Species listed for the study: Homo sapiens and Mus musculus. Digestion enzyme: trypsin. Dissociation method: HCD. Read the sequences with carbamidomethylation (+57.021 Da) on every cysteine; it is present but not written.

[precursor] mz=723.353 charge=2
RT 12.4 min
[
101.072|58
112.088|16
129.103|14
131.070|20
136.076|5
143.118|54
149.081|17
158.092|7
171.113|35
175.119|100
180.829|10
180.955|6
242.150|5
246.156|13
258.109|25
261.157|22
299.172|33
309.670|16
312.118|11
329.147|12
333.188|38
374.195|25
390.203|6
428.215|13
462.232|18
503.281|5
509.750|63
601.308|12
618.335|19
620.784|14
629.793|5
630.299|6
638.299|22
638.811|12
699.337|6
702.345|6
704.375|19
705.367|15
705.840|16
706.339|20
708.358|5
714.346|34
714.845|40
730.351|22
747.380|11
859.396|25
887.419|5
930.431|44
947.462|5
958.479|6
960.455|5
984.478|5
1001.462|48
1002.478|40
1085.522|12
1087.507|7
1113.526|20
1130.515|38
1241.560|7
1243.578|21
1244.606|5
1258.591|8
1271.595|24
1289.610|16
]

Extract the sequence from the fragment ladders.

The precursor at m/z 723.353 with charge 2+ has a neutral mass of 1444.691 Da.

y series (read from the C-terminus; start 19.018, water plus a proton):
y1 175.119: +156.101 = R
y2 246.156: +71.037 = A
y3 333.188: +87.032 = S
y4 462.232: +129.044 = E
y5 618.335: +156.103 = R
y6 747.380: +129.045 = E
y8 947.462: +200.082 = a gap that fits A + E (order open)
Taking the last y ion from MH+ leaves 498.24 = a stretch of undetermined residues

b series, reading in from the N-terminus, initial value a proton (1.007):
b2 171.113: +170.106 = a gap that fits A + V, or G + L/I (order open)
b3 299.172: +128.059 = Q
b4 428.215: +129.043 = E
b? 699.337: +271.122 = a gap that fits D + R (order open)
b? 984.478: +285.141 = a gap that fits E + R, or V + W (order open)
b? 1113.526: +129.048 = E
b? 1271.595: +158.069 = a gap that fits A + S, or G + T (order open)
Going from the last b ion to the whole peptide (MH+ minus water): 156.09 = R

Given the precursor mass, the b ion at 428.215 and the y ion at 947.462 break bonds that are 71.03 apart: A

Result: (170.106 Da)QEA(200.082 Da)ERESAR, incomplete where a mass is shown.

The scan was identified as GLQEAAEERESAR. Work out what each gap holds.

The gap of 170.106 is GL, calculated 170.106.
The gap of 200.082 is AE, calculated 200.080.
Peptide mass: 1444.691 Da (calculated).

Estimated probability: 0.99
Fragment annotation:
101.072 → imm(Q)
112.088 → imm(R-NH3)
143.118 → a2
158.092 → y1-NH3
171.113 → b2
175.119 → y1
242.150 → LQ internal
246.156 → y2
258.109 → QE internal
299.172 → b3
329.147 → QEA internal
333.188 → y3
374.195 → y6(2+)
428.215 → b4
462.232 → y4
509.750 → y9(2+)
601.308 → y5-NH3
618.335 → y5
629.793 → y11-NH3(2+)
630.299 → y11-NH3(2+)+i
638.299 → y11(2+)
699.337 → b7
714.346 → prec-H2O(2+)
714.845 → prec-NH3(2+)
730.351 → y6-NH3
747.380 → y6
859.396 → y7-NH3
930.431 → y8-NH3
947.462 → y8
984.478 → b9
1001.462 → y9-NH3
1085.522 → a10
1113.526 → b10
1130.515 → y10-NH3
1258.591 → y11-NH3
1271.595 → b12